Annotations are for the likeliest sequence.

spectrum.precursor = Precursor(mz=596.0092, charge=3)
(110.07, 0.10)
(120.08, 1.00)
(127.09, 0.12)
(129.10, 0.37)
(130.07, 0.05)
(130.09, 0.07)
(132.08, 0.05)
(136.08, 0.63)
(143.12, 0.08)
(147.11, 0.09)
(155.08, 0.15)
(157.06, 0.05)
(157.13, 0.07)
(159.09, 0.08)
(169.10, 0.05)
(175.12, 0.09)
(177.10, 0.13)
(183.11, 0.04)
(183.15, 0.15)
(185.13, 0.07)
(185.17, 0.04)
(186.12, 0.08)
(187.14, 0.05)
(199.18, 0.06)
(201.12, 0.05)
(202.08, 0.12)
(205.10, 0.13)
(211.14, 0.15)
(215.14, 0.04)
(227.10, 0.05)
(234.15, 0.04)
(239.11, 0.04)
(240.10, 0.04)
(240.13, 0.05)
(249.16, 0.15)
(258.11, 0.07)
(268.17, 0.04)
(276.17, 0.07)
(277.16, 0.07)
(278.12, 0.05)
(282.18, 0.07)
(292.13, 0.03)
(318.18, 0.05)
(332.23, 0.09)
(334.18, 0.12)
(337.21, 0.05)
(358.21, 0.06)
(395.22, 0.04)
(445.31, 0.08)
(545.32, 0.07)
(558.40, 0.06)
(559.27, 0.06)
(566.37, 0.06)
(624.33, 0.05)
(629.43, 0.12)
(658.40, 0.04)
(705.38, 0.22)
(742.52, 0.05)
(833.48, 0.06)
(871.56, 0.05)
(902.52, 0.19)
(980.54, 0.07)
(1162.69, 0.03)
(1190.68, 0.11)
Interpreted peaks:
ion	m/z
y1	147.11
y2	332.23
y3	445.31
y4	558.40
y5	629.43
y6	742.52
y7	871.56
y9	1162.69
b2	155.08
b3	268.17
b6	624.33
y1-18	129.10
y1-17	130.09
a2	127.09
imm Y	136.08
Match: GPIEQVYQEIAILK(cam)K, 0.90
Formula: C82H136N20O24; Monoisotopic mass: 1785.0036 Da; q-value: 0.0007

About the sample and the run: Taxon: Homo sapiens. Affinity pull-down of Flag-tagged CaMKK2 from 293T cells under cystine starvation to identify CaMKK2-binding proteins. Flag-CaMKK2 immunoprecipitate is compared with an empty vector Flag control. Recorded for this sample: strain: HEK293T; material: cells; genotype: overexpression of Flag-CaMKK2; treatment: pull-down with bait Flag-CaMKK2; extract: anti-Flag immunoprecipitate. The digest was prepared with trypsin. The measurements used Q Exactive as the mass spectrometer and HCD for fragmentation.